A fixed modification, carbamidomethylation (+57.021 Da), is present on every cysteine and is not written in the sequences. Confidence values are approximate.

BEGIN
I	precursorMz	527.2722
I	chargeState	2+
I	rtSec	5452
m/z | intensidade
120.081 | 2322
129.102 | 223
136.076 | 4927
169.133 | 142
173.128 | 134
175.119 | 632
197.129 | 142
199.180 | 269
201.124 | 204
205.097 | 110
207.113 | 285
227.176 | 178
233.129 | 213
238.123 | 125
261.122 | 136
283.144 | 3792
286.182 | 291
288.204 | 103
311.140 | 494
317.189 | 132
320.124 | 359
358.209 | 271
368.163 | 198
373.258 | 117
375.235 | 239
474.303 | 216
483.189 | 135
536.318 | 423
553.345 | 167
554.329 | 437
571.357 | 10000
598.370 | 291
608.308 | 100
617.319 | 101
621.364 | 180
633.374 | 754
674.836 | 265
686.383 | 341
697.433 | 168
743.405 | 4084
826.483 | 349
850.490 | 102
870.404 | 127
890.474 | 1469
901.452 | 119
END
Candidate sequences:
  YFGDPVSLR (near certain, 99%)
Molecular formula: C49H72N12O14; Precursor mass error: +0.7 ppm; From protein: Dihydroxyacetone phosphate acyltransferase (GNPAT, O15228); Cleavage: one end was not made by the enzyme; Order taken from the database: none
What each peak is: {"120.081": "imm. F", "136.076": "imm. Y", "169.133": "PV-CO internal", "173.128": "SL-CO internal", "175.119": "y1", "197.129": "PV internal", "201.124": "SL internal", "205.097": "FG internal", "283.144": "a2", "286.182": "y5^2", "288.204": "y2", "311.140": "b2", "320.124": "FGD internal", "358.209": "y3-NH3", "368.163": "b3", "375.235": "y3", "474.303": "y4", "483.189": "b4", "553.345": "y5-H2O", "554.329": "y5-NH3", "571.357": "y5", "686.383": "y6", "743.405": "y7", "890.474": "y8"}

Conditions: Organism of origin: Homo sapiens. Sample details: strain: HEK293T; material: cells; genotype: 3x-FLAG-viperin overexpression; treatment: anti-FLAG pull-down; extract: anti-FLAG immunoprecipitation. The peptides come from proteins digested with trypsin. Mass spectrometer: Orbitrap Fusion. Fragmentation method: HCD.